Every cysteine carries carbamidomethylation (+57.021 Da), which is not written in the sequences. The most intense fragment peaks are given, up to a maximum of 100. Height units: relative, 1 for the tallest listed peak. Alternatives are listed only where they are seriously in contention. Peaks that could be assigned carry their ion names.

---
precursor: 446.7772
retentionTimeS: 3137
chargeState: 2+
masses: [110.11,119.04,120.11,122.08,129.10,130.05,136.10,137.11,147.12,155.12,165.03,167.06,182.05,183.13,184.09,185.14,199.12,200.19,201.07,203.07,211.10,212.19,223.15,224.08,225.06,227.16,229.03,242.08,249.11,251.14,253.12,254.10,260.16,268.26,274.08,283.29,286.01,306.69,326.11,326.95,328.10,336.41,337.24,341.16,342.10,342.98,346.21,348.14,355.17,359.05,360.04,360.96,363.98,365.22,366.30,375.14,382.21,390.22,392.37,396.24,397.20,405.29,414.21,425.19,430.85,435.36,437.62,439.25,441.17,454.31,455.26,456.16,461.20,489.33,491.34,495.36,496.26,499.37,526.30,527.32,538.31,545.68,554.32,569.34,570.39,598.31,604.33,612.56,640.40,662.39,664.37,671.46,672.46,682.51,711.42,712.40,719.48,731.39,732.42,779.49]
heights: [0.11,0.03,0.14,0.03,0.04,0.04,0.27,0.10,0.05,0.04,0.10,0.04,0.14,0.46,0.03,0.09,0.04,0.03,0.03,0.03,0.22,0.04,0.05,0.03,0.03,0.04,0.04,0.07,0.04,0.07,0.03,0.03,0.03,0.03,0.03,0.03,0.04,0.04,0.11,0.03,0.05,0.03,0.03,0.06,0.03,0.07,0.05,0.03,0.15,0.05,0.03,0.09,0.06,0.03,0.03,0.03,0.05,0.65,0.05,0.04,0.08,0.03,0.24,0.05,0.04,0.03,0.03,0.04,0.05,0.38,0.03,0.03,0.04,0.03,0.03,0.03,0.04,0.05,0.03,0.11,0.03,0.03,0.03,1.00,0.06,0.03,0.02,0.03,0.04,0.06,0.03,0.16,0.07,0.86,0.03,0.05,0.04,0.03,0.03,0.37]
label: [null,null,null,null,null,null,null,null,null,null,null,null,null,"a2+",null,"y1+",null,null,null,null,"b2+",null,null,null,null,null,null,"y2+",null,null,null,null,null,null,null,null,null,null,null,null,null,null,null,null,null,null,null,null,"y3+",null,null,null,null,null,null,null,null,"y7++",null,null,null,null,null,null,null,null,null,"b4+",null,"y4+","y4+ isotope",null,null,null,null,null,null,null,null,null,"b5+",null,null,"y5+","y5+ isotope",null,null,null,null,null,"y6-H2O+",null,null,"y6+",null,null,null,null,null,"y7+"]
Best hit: LPLDVLGR(+10.01)
P(correct): 0.99
Modified residues: a heavy SILAC label on R8
Formula: C34[13C]6H71N7[15N]4O11
Calculated monoisotopic mass: 891.5417 Da
Precursor mass error: -2.1 ppm
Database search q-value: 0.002
Order not fixed by the main ion series: none

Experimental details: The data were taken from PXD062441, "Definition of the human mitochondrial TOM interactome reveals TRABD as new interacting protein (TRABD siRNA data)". The biological material was derived from Homo sapiens. Recorded for this sample: strain: HEK293 Flp-In T-REx; material: whole cell lysate; medium: SILAC DMEM high glucose with 10% dialyzed FBS; time: 72 h after siRNA transfection; silac mix: TRABD siRNA versus non-targeting siRNA. For digestion, trypsin was used. Setup: Orbitrap Ascend, HCD. Low-resolution MS/MS; allow 0.5 m/z on fragment masses.